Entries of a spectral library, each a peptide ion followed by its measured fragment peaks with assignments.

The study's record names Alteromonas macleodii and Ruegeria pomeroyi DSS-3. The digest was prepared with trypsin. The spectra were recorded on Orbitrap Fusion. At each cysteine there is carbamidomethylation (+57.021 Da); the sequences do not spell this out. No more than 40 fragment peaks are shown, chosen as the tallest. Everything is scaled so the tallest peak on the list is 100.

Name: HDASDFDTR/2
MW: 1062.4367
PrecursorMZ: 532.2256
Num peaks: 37
158.093 5 y1-NH3+
159.077 2 internal AS
164.082 3
175.119 11 y1+
181.109 10
187.071 2 internal DA
201.123 3
225.098 3 a2+
232.141 4
235.083 5 b2-H2O+
253.093 43 b2+
258.156 2 y2-H2O+
259.140 5 y2-NH3+
274.103 2 internal DAS
276.167 100 y2+
306.120 12 b3-H2O+
324.130 6 b3+
354.674 2
359.204 4
374.166 1 y3-NH3+
391.193 1 y3+
411.161 2 b4+
508.180 2 b5-H2O+
521.238 1 y4-NH3+
523.220 2 parent-H2O++
526.189 6 b5+
538.262 12 y4+
571.284 9
653.285 2 y5+
708.343 3
740.320 7 y6+
770.273 2 b7-H2O+
788.284 15 b7+
811.357 28 y7+
908.374 2 y8-H2O+
909.352 3 y8-NH3+
926.385 32 y8+
Confidence: almost certain, 99%

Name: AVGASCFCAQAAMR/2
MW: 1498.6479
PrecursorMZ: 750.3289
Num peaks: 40
171.112 45 b2+
175.119 77 y1+
183.076 30
185.164 40
197.128 34
200.103 61
213.159 48
214.154 49
228.134 100 b3+
258.108 66
275.171 31
299.171 35 b4+
329.145 45
377.194 28 y3+
400.181 33
432.256 53
448.233 36 y4+
558.335 28
576.292 31 y5+
611.328 58
643.774 28
647.329 52 y6+
710.342 38
787.401 35
807.359 100 y7+
839.388 55
916.447 49
954.427 77 y8+
987.483 94
1002.449 91
1100.564 57
1114.454 63 y9+
1172.558 75
1173.529 42
1174.453 28
1201.488 98 y10+
1283.591 26
1286.548 27
1300.617 46
1329.553 57 y12+
Confidence: almost certain, 99%